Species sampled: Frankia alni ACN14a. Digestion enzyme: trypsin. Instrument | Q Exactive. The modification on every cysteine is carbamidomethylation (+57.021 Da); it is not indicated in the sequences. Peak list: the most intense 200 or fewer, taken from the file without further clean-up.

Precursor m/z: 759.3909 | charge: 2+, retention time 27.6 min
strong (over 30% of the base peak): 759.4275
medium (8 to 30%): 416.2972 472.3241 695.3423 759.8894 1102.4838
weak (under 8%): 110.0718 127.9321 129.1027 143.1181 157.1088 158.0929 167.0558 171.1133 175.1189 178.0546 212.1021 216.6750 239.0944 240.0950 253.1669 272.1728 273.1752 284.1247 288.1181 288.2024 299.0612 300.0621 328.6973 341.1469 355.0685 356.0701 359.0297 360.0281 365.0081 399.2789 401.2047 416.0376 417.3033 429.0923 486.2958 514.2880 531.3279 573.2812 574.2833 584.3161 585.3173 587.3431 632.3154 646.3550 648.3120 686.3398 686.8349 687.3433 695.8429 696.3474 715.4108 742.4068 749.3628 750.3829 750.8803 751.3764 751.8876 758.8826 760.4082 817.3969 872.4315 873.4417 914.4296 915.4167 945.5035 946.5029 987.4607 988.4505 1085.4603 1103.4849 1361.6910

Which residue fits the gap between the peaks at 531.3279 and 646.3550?
Observed 115.0271, residue mass 115.0269, matched to aspartate (D).

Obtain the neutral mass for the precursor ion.
It comes to 1516.767 Da, via (m/z − 1.00728) × 2.

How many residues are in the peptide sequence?
The peptide has 13 residues.

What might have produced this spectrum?
RMVADLADDDLRK
Confidence: high

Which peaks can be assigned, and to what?
416.2972 y(3)+, 531.3279 y(4)+, 646.3550 y(5)+, 945.5035 y(8)+, 1361.6910 y(12)+, 573.2812 b(5)+, 872.4315 b(8)+, 987.4607 b(9)+, 1102.4838 b(10)+, 686.3398 b(12)++, 129.1027 y(1)-H2O+, 399.2789 y(3)-NH3+, 1085.4603 b(10)-NH3+, 750.3829 p-H2O++, 750.8803 p-NH3++, 143.1181 internal VA-CO, 171.1133 internal VA, 417.3033 y(3)+ iso1, 574.2833 b(5)+ iso1, 751.3764 p-NH3++ iso1, 873.4417 b(8)+ iso1, 946.5029 y(8)+ iso1, 1103.4849 b(10)+ iso1

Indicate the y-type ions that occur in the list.
y3, y4, y5, y8 and y12.